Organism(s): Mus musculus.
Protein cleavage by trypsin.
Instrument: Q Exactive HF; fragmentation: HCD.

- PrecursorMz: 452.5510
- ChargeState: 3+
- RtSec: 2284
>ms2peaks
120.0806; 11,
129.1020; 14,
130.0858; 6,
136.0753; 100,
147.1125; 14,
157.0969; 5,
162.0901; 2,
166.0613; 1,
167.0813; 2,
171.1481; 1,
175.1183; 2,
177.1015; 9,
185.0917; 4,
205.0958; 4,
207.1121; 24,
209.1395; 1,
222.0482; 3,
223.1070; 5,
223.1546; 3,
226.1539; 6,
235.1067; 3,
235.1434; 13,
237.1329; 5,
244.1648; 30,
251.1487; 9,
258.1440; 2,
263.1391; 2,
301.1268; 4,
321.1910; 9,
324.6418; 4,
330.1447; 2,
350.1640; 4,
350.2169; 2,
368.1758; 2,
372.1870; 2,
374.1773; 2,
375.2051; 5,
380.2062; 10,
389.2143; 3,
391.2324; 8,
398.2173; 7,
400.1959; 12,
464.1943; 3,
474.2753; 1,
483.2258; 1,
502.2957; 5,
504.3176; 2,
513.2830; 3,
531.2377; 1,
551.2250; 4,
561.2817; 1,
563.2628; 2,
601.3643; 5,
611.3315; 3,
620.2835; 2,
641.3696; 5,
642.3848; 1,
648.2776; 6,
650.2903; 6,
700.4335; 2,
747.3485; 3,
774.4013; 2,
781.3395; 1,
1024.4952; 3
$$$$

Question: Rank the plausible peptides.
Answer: YAPSYYHVMPK (0.99)

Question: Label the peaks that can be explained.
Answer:
y1-H2O 129.1020
y1-NH3 130.0858
immonium Y 136.0753
y1 147.1125
internal PS-CO 157.0969
internal PS-H2O 167.0813
internal PS 185.0917
a2 207.1121
internal HV-CO 209.1395
y2-H2O 226.1539
b2 235.1067
internal HV 237.1329
y2 244.1648
internal YH 301.1268
internal HVM 368.1758
y3 375.2051
internal YHV 400.1959
internal YYH 464.1943
y4 474.2753
internal YHVM 531.2377
internal SYYH 551.2250
y9++ 561.2817
internal YYHV 563.2628
y5 611.3315
internal PSYYH 648.2776
internal PSYYHV 747.3485
y6 774.4013
y8 1024.4952
Probable second peptide in the scan: GFVVINQK/2 at m/z 452.76, with b2 205.0958, y3 389.2143, y4 502.2957, y5 601.3643, y6 700.4335